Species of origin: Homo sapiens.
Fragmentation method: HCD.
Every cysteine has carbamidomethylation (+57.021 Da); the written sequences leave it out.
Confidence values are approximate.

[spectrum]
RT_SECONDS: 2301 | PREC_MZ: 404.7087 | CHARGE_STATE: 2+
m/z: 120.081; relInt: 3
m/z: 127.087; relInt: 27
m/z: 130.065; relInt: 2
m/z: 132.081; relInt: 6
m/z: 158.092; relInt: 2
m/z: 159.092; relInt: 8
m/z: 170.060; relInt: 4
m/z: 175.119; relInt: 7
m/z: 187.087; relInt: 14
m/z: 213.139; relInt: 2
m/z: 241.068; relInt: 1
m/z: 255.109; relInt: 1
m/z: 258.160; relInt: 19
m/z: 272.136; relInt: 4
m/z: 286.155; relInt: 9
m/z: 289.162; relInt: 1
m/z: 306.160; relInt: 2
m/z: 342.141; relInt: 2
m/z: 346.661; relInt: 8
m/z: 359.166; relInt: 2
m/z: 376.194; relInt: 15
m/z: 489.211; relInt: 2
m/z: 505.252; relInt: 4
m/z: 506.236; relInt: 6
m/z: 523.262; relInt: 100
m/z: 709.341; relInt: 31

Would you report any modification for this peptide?
Nope.

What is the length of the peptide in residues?
It contains 6 residues.

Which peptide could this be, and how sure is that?
VWFSNR
Chance of being right: 0.99
Other contenders: nothing close

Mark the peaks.
175.119 y(1) | 289.162 y(2) | 376.194 y(3) | 523.262 y(4) | 709.341 y(5) | 286.155 b(2) | 158.092 y(1)-NH3 | 272.136 y(2)-NH3 | 359.166 y(3)-NH3 | 505.252 y(4)-H2O | 506.236 y(4)-NH3 | 346.661 y(5)-NH3 2+ | 258.160 a(2) | 120.081 immonium F | 159.092 immonium W

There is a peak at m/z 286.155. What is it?
The signal at m/z 286.155 is annotated b(2): the first 2 residues (VW), charge 1+.

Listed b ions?
b2.